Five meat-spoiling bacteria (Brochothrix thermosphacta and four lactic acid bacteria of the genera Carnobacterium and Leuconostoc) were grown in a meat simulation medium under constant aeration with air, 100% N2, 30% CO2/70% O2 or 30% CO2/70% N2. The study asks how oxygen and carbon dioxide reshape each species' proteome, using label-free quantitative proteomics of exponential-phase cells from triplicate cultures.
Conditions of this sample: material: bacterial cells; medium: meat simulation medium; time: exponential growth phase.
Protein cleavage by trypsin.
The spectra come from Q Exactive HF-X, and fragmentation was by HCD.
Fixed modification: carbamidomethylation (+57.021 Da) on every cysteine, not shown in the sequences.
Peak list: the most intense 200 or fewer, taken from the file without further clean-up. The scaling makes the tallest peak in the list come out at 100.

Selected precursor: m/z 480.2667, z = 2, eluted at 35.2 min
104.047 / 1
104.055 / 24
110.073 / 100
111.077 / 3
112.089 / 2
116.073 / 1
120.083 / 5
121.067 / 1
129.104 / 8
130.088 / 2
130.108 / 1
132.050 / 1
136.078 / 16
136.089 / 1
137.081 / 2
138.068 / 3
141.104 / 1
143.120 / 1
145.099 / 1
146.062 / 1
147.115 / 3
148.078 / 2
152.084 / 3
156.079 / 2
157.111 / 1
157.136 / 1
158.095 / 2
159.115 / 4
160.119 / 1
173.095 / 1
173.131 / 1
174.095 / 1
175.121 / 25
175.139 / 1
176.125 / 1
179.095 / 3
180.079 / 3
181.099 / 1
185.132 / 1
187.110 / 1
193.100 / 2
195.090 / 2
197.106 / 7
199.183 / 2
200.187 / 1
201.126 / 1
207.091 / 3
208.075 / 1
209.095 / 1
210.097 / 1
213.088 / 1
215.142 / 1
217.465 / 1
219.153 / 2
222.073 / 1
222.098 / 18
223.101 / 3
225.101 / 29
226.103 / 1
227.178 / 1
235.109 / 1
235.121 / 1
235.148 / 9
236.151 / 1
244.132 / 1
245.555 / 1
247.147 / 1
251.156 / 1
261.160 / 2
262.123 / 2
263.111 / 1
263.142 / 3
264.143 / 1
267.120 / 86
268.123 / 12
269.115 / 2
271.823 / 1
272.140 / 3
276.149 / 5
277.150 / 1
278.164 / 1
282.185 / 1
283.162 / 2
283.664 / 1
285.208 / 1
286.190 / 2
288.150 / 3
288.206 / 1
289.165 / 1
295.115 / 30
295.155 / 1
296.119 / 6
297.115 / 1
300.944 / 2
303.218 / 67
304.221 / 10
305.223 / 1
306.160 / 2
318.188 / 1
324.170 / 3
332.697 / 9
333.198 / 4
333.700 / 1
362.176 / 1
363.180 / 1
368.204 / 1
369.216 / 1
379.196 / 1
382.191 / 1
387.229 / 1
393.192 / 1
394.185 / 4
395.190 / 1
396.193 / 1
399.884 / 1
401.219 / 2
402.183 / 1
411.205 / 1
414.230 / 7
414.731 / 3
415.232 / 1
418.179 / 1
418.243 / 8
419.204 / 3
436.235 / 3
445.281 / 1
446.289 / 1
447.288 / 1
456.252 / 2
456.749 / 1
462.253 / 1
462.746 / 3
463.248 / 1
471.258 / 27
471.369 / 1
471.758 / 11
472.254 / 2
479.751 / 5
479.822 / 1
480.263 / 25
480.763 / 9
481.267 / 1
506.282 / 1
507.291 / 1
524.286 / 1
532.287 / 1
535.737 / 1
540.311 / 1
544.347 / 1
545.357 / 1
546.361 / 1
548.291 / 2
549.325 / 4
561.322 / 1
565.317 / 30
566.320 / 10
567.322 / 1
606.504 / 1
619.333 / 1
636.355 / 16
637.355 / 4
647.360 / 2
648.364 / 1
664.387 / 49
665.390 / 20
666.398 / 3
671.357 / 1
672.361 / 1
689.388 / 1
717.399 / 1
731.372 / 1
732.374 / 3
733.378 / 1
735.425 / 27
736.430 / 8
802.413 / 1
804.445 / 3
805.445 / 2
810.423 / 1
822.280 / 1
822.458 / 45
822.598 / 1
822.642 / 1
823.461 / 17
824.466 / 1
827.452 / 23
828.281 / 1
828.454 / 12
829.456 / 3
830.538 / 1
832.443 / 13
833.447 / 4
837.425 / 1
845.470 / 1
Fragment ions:
mz,ion
175.121,y_1 +R
289.165,y_2 +N
436.235,y_3 +F
549.325,y_4 +I
636.355,y_5 +S
735.425,y_6 +V
822.458,y_7 +S
225.101,b_2 +HS
324.170,b_3 +V
411.205,b_4 +S
524.286,b_5 +I
671.357,b_6 +F
157.111,y_1-H2O
158.095,y_1-NH3
272.140,y_2-NH3
619.333,y_5-NH3
804.445,y_7-H2O
207.091,b_2-H2O
306.160,b_3-H2O
393.192,b_4-H2O
506.282,b_5-H2O
197.106,a_2
471.258,precursor-H2O++
480.263,precursor++
387.229,SVSI internal
110.073,immonium H
112.089,immonium R-NH3
120.083,immonium F
111.077,immonium H 13C
176.125,y_1 13C
226.103,b_2 13C
471.758,precursor-H2O++ 13C
480.763,precursor++ 13C
481.267,precursor++ 13C2
637.355,y_5 13C
736.430,y_6 13C
805.445,y_7-H2O 13C
823.461,y_7 13C
824.466,y_7 13C2
Proposed peptide: HSVSIFNR - 99%
Elemental formula: C42H66N14O12 | Calculated mass: 958.4985 Da | Share of listed intensity explained: 38% | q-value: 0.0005 | From protein: 6-phosphogluconate dehydrogenase, decarboxylating (gndA, A0A1D2LDY5) | Location: 27-34 | Taxon: Brochothrix thermosphacta | Measured neutral mass: 958.519 Da